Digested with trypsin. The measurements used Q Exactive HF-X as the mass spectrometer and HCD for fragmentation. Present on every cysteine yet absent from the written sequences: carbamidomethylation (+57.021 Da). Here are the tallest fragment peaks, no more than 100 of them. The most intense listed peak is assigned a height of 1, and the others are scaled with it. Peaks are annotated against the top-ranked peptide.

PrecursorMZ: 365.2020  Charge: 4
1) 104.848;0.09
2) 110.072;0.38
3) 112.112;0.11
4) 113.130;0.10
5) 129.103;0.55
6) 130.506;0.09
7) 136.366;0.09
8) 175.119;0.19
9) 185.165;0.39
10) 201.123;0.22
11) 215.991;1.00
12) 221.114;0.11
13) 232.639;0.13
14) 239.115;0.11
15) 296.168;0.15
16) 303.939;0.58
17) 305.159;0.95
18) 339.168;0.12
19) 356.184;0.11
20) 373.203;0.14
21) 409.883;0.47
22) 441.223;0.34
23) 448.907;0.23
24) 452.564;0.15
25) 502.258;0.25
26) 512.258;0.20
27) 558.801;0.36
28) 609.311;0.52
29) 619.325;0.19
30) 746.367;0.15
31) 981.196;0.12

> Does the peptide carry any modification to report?
No modification to report.

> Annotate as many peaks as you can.
305.159  y5^2
609.311  y5
185.165  a2
110.072  imm(H)
558.801  y9^2
441.223  y3
502.258  y8^2
448.907  y11^3
512.258  y4
175.119  y1
746.367  y6
221.114  y3^2

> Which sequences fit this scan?
* LVELKEHPAHER, almost certain

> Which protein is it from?
Coatomer subunit beta (Copb1, Q9JIF7), residues 305 to 316.